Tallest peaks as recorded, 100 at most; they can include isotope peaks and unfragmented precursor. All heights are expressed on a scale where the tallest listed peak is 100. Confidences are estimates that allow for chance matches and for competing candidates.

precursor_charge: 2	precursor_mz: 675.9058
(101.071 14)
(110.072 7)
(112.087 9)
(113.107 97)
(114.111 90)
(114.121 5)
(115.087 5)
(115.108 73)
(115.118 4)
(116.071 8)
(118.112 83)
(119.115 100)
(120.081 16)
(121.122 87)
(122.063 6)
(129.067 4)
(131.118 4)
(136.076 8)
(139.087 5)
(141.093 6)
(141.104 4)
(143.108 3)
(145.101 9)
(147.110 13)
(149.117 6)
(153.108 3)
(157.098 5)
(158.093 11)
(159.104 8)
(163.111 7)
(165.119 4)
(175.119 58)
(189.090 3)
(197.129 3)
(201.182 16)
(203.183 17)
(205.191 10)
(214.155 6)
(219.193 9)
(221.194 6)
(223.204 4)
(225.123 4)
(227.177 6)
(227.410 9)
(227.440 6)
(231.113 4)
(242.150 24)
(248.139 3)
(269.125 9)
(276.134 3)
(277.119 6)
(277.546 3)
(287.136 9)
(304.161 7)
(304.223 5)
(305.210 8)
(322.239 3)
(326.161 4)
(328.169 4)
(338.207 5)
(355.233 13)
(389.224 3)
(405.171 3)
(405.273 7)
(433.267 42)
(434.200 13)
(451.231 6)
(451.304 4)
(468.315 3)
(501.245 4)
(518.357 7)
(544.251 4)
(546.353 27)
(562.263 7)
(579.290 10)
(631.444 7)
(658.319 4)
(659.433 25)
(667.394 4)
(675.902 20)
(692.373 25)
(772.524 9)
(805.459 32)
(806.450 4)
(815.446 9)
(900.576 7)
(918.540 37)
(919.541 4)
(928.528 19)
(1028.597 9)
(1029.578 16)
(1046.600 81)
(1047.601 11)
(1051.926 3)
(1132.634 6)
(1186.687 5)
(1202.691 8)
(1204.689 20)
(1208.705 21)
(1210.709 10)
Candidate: (itraq8)-QLLLQFER, firm
PTMs: an iTRAQ 8-plex tag on the N-terminus | Backbone bonds with an ion: 7 of 7 | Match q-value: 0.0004 | Precursor neutral mass: 1349.797 Da | Residues whose order the peaks leave open: none
What each peak is:
| m/z | ion |
|---|---|
| 101.07 | imm(Q) |
| 112.09 | imm(R-NH3) |
| 113.11 | tag reporter |
| 114.11 | tag reporter |
| 114.12 | tag reporter |
| 115.11 | tag reporter |
| 115.12 | tag reporter |
| 118.11 | tag reporter |
| 119.12 | tag reporter |
| 121.12 | tag reporter |
| 158.09 | y1-NH3 |
| 175.12 | y1 |
| 287.14 | y2-NH3 |
| 304.16 | y2 |
| 305.21 | whole tag |
| 355.23 | LLQ internal |
| 405.27 | a1 |
| 433.27 | b1 |
| 434.20 | y3-NH3 |
| 451.23 | y3 |
| 468.32 | LLLQ internal |
| 518.36 | a2 |
| 546.35 | b2 |
| 562.26 | y4-NH3 |
| 579.29 | y4 |
| 631.44 | a3 |
| 659.43 | b3 |
| 667.39 | precursor-NH3++ |
| 675.90 | precursor++ |
| 692.37 | y5 |
| 772.52 | b4 |
| 805.46 | y6 |
| 900.58 | b5 |
| 918.54 | y7 |
| 919.54 | y7 iso1 |

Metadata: The sample analysed here came from Capra hircus. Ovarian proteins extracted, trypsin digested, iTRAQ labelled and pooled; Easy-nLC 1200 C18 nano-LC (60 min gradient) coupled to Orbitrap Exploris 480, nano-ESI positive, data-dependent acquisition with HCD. Experimental condition: strain: Anhui white goat; material: ovary; itraq mix: prepubertal and pubertal ovaries. Digestion enzyme: trypsin.